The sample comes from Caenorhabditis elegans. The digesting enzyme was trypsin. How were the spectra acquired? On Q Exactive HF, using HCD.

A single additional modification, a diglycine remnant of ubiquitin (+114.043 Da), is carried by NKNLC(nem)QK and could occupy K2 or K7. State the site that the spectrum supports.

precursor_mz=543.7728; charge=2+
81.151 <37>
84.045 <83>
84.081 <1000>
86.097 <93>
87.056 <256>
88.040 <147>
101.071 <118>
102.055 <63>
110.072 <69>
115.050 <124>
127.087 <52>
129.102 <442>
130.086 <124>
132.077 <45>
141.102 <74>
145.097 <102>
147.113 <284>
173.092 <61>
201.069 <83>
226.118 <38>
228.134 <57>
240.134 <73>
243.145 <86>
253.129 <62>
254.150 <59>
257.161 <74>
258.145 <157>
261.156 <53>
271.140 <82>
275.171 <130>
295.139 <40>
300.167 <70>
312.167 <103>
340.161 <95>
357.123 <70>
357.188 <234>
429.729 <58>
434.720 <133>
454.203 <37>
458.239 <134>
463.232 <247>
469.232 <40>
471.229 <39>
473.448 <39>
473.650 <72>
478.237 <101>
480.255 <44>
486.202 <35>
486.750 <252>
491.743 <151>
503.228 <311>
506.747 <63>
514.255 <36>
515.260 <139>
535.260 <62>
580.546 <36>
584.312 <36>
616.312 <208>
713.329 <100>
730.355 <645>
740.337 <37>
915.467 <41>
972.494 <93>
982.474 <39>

The modification is on K2: NK(gg)NLC(nem)QK. y1 at 147.113, y3 at 503.228 and y4 at 616.312: consistent with K2, not with K7.

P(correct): 99%
Peak assignments: 147.11 = y1 +K, 275.17 = y2 +Q, 503.23 = y3 +C(nem), 616.31 = y4 +L, 730.36 = y5 +N, 972.49 = y6 +K(gg), 486.75 = y6++, 357.19 = b2 +NK(gg), 471.23 = b3 +N, 584.31 = b4 +L, 129.10 = y1-H2O, 130.09 = y1-NH3, 257.16 = y2-H2O, 258.15 = y2-NH3, 486.20 = y3-NH3, 713.33 = y5-NH3, 478.24 = y6-NH3++, 340.16 = b2-NH3, 454.20 = b3-NH3, 87.06 = a1, 535.26 = precursor-NH3++, 228.13 = internal-NL, 357.12 = internal-C(nem)Q, 84.05 = imm Q-NH3, 84.08 = imm K-NH3, 86.10 = imm L/I, 101.07 = imm Q